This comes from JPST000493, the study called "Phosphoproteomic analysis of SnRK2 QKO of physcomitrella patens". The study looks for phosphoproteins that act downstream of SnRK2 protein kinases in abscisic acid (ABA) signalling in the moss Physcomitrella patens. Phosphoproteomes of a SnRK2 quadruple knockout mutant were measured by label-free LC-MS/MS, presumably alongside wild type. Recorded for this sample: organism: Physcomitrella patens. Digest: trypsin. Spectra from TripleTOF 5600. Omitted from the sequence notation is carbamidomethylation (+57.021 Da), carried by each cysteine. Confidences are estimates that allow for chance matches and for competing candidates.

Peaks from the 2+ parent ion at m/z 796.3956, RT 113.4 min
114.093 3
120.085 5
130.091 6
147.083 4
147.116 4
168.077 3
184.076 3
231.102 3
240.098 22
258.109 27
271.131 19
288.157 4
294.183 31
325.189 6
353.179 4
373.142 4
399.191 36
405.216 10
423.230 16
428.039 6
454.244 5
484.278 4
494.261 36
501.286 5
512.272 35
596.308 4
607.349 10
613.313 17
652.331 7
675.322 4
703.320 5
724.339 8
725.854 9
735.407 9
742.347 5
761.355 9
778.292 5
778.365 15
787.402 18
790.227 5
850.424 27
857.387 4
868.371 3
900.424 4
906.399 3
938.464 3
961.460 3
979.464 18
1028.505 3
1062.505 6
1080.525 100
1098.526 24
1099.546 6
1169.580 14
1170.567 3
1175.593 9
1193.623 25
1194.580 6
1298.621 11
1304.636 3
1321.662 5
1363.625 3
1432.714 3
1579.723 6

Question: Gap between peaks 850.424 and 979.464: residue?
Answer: The step is 129.040; glutamate (E) has residue mass 129.043 and matches it.

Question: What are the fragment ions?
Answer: 114.093 (a1) | 240.098 (int. EQ-H2O) | 258.109 (int. EQ) | 271.131 (b2) | 294.183 (y2) | 399.191 (b3) | 405.216 (y3-H2O) | 423.230 (y3) | 484.278 (a4) | 494.261 (y4) | 512.272 (b4) | 607.349 (y5) | 613.313 (b5) | 652.331 (y11-H2O 2+) | 724.339 (b6-H2O) | 725.854 (y12 2+) | 735.407 (y6) | 787.402 (precursor-H2O 2+) | 850.424 (y7) | 857.387 (b7) | 961.460 (y8-H2O) | 979.464 (y8) | 1062.505 (y9-H2O) | 1080.525 (y9) | 1098.526 (b9) | 1169.580 (b10) | 1175.593 (y10-H2O) | 1193.623 (y10) | 1298.621 (b11) | 1304.636 (y11-NH3) | 1321.662 (y11) | 1432.714 (y12-H2O)

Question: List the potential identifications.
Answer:
  (+42.01)-VEQLTEDQIAEFK: confident, 99%

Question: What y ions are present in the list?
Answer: y2, y3, y4, y5, y6, y7, y8, y9, y10, y11 and y12.

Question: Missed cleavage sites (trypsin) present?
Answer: No site was missed.

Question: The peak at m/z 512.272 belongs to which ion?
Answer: m/z 512.272, ion b4, the first 4 residues (VEQL), charge 1+.